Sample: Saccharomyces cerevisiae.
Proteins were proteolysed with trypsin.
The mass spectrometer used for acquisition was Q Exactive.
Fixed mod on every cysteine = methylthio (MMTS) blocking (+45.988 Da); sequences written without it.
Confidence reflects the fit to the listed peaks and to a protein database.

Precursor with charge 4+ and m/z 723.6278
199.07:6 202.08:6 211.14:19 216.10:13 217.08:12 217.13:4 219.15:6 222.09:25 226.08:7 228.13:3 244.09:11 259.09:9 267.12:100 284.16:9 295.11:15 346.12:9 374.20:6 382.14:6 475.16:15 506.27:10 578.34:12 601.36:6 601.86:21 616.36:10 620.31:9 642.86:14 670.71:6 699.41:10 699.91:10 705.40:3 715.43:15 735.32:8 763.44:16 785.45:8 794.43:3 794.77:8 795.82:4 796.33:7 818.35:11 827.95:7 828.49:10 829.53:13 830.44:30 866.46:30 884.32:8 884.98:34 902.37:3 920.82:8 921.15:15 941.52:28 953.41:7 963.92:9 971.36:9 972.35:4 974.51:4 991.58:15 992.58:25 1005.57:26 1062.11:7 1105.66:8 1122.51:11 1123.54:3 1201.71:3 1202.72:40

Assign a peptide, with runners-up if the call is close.
MYSEEEIKINEQLETLRPEILSAR 0.99

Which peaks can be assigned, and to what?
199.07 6 int SE-H2O
202.08 6 ?
211.14 19 ?
216.10 13 int NE-CO
217.08 12 int SE
217.13 4 ?
219.15 6 ?
222.09 25 ?
226.08 7 int NE-H2O
228.13 3 int IN
244.09 11 int NE
259.09 9 int EE
267.12 100 a2
284.16 9 ?
295.11 15 b2
346.12 9 int SEE
374.20 6 ?
382.14 6 b3
475.16 15 int SEEE
506.27 10 ?
578.34 12 y10++
601.36 6 ?
601.86 21 ?
616.36 10 ?
620.31 9 ?
642.86 14 y11++
670.71 6 y17+++
699.41 10 y12++
699.91 10 y12++ isotope
705.40 3 ?
715.43 15 ?
735.32 8 ?
763.44 16 y13++
785.45 8 y7
794.43 3 y20+++
794.77 8 y20+++ isotope
795.82 4 ?
796.33 7 ?
818.35 11 ?
827.95 7 y14++
828.49 10 ?
829.53 13 ?
830.44 30 ?
866.46 30 y22+++
884.32 8 ?
884.98 34 y15++
902.37 3 ?
920.82 8 y23+++
921.15 15 y23+++ isotope
941.52 28 y16++
953.41 7 ?
963.92 9 ?
971.36 9 ?
972.35 4 ?
974.51 4 ?
991.58 15 ?
992.58 25 ?
1005.57 26 y17++
1062.11 7 y18++
1105.66 8 ?
1122.51 11 ?
1123.54 3 b9
1201.71 3 ?
1202.72 40 ?

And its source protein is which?
Mitofusin FZO1 (FZO1, P38297), residues 489 to 512.

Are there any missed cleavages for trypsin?
1 left uncut: after K8.